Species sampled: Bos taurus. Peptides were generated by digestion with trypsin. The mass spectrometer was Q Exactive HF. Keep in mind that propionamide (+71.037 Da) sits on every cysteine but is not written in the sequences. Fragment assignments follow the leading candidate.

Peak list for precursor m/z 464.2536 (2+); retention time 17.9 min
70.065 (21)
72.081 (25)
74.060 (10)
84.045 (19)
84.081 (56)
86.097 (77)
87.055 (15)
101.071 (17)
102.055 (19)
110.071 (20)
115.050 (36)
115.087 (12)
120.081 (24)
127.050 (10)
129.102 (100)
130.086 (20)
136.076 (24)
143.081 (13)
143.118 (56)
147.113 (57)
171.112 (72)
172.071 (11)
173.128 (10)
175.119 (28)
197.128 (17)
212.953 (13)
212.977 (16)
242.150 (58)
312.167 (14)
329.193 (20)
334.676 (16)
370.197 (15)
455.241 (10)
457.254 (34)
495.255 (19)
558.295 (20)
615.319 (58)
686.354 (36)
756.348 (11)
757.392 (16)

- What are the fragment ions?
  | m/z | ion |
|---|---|
| 86.097 | immonium L/I |
| 171.112 | b2 |
| 615.319 | y7 |
| 242.150 | b3 |
| 143.118 | a2 |
| 686.354 | y8 |
| 457.254 | y5 |
| 175.119 | y1 |
| 70.065 | immonium P |
| 558.295 | y6 |
| 329.193 | y3 |
| 757.392 | y9 |
| 334.676 | y8-H2O²⁺ |
| 370.197 | y9-H2O²⁺ |
| 312.167 | y3-NH3 |
| 143.081 | internal-AA |
| 115.087 | internal-AA-CO |
| 74.060 | immonium T |
| 455.241 | precursor-H2O²⁺ |

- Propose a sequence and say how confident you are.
  1) GLAAGTGAPGR, 0.99

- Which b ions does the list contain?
  b2 and b3.

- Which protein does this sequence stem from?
  Pleckstrin homology-like domain family B member 1 (PHLDB1, G3N336), residues 656 to 666.

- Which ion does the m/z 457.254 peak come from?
  The peak at m/z 457.254 is y5: the last 5 residues (GAPGR), charge 1+.

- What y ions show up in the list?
  y1, y3, y5, y6, y7, y8 and y9.